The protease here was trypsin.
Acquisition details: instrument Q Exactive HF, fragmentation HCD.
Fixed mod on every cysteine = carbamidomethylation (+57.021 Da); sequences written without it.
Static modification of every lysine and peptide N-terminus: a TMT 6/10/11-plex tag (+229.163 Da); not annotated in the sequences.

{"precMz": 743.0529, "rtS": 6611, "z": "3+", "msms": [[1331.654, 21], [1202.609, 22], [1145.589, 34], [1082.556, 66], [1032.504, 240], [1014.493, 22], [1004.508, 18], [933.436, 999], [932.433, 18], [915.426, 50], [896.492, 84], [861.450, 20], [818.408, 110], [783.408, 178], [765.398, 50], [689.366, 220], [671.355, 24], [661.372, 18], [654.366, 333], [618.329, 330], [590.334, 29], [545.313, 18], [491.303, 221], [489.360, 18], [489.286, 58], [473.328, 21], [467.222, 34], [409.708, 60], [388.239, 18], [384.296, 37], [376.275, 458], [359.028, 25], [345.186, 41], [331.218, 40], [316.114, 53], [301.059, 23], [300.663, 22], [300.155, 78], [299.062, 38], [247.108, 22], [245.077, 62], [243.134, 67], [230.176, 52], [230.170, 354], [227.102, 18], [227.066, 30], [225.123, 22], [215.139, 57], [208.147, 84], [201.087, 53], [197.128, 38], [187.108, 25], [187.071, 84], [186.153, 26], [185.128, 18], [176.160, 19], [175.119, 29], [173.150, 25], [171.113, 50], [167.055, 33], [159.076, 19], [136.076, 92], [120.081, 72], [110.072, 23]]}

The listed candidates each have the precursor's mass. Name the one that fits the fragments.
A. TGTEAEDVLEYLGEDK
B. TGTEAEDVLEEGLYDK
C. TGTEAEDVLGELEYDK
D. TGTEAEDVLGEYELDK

C, which is TGTEAEDVLGELEYDK.

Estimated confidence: 99%
Assignments: 376.275 (y1), 491.303 (y2), 654.366 (y3), 783.408 (y4), 896.492 (y5), 1082.556 (y7), 331.218 (b1), 388.239 (b2), 489.286 (b3), 618.329 (b4), 689.366 (b5), 818.408 (b6), 933.436 (b7), 1032.504 (b8), 1145.589 (b9), 1202.609 (b10), 1331.654 (b11), 765.398 (y4-H2O), 671.355 (b5-H2O), 915.426 (b7-H2O), 1014.493 (b8-H2O), 590.334 (a4), 661.372 (a5), 1004.508 (a8), 159.076 (internal GT), 171.113 (internal LG), 187.071 (internal GE), 201.087 (internal EA), 215.139 (internal EL-CO), 225.123 (internal EL-H2O), 227.066 (internal ED-H2O), 243.134 (internal EL), 245.077 (internal ED), 300.155 (internal LGE), 316.114 (internal AED), 136.076 (immonium Y), 230.170 (cleaved tag)